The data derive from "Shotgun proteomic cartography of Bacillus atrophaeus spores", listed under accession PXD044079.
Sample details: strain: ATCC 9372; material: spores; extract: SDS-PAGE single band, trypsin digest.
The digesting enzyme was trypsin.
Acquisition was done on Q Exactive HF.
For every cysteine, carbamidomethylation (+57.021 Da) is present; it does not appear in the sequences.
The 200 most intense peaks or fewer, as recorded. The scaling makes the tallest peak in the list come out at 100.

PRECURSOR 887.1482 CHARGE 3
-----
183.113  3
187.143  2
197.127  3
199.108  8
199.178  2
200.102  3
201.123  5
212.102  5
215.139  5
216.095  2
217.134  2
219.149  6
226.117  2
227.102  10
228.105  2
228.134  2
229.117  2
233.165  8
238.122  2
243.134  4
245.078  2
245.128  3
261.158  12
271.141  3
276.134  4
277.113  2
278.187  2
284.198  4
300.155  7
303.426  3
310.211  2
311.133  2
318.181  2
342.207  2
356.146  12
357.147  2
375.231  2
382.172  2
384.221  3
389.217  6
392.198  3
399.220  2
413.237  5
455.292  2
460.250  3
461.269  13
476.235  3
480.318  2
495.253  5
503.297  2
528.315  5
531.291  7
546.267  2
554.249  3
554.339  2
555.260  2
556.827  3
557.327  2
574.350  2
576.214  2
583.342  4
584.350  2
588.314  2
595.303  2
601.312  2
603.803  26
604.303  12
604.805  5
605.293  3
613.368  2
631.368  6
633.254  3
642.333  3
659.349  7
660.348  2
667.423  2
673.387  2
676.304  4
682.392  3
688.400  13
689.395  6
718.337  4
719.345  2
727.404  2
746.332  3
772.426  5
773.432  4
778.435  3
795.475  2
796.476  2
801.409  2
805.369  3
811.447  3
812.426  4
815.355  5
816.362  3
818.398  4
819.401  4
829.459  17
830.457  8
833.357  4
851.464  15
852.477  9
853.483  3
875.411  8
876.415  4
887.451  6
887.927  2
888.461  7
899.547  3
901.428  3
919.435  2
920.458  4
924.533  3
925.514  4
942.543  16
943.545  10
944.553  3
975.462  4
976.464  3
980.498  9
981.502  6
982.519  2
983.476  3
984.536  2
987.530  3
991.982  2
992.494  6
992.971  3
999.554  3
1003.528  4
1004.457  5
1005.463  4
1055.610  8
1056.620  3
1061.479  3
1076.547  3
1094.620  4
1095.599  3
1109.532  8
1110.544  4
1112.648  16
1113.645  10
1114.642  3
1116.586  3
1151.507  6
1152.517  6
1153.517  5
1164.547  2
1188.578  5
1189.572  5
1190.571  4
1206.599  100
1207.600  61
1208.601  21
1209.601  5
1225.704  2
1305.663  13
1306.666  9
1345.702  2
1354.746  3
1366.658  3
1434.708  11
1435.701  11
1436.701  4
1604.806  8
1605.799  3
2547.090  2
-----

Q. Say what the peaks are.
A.
| m/z | ion |
|---|---|
| 1206.60 | y_11 |
| 1207.60 | y_11 13C |
| 603.80 | y_11++ |
| 1208.60 | y_11 13C2 |
| 829.46 | b_9 |
| 942.54 | b_10 |
| 1112.65 | b_12 |
| 851.46 | y_8 |
| 461.27 | y_4 |
| 688.40 | y_7 |
| 1305.66 | y_12 |
| 356.15 | int(PEE) |
| 261.16 | b_2 |
| 604.30 | y_11++ 13C |
| 1434.71 | y_13 |
| 1435.70 | y_13 13C |
| 227.10 | int(PE) |
| 943.55 | b_10 13C |
| 1113.65 | b_12 13C |
| 1306.67 | y_12 13C |
| 980.50 | y_9 |
| 1604.81 | y_15 |
| 830.46 | b_9 13C |
| 233.17 | a_2 |
| 1055.61 | b_11 |
| 199.11 | int(PE-CO) |
| 1109.53 | y_10 |
| 659.35 | b_7 |
| 300.16 | int(GIE) |
| 531.29 | b_5 |
| 389.22 | b_3 |
| 631.37 | y_6 |
| 981.50 | y_9 13C |
| 201.12 | int(LS) |
| 604.81 | y_11++ 13C2 |
| 1189.57 | y_11-NH3 |
| 772.43 | b_8 |
| 413.24 | int(LGIE) |
| 1188.58 | y_11-H2O |
| 215.14 | int(IE-CO) |
| 1209.60 | y_11 13C3 |
| 1190.57 | y_11-NH3 13C |
| 276.13 | int(FQ) |
| 284.20 | int(LGL) |
| 1094.62 | b_12-H2O |
| 812.43 | b_9-NH3 |
| 1110.54 | y_10 13C |
| 773.43 | b_8 13C |
| 243.13 | int(IE) |
| 925.51 | b_10-NH3 |
| 1436.70 | y_13 13C2 |
| 183.11 | int(LS-H2O) |
| 924.53 | b_10-H2O |
| 1056.62 | b_11 13C |
| 642.33 | b_7-NH3 |
| 200.10 | int(QA) |
| 1605.80 | y_15 13C |
| 1095.60 | b_12-NH3 |
| 944.55 | b_10 13C2 |
| 271.14 | int(QAA) |
| 1114.64 | b_12 13C2 |
| 1354.75 | b_14 |
| 811.45 | b_9-H2O |
| 197.13 | int(VP) |
| 460.25 | b_4 |
| 660.35 | b_7 13C |
| 399.22 | int(GIEV) |
| 1225.70 | b_13 |
| 229.12 | int(EV) |
| 574.35 | y_5 |
| 357.15 | int(PEE) 13C |
| 613.37 | y_6-H2O |
| 503.30 | a_5 |
| 588.31 | b_6 |
| 546.27 | y_10-H2O++ |
| 228.13 | int(LN) |
| 228.11 | int(PE) 13C |

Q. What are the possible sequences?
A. LFQAAGALGLLGIEVPEEYGGLSLNK (prob. 99%)

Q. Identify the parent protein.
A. Acyl-CoA dehydrogenase (BATR1942_02810, A0ABM5LUK9), residues 65 to 90.

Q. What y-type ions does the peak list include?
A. y4, y5, y6, y7, y8, y9, y10, y11, y12, y13 and y15.

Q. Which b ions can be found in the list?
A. b2, b3, b4, b5, b6, b7, b8, b9, b10, b11, b12, b13 and b14.

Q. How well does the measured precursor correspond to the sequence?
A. The m/z calculates to 887.1496, so the error is -1.5 ppm.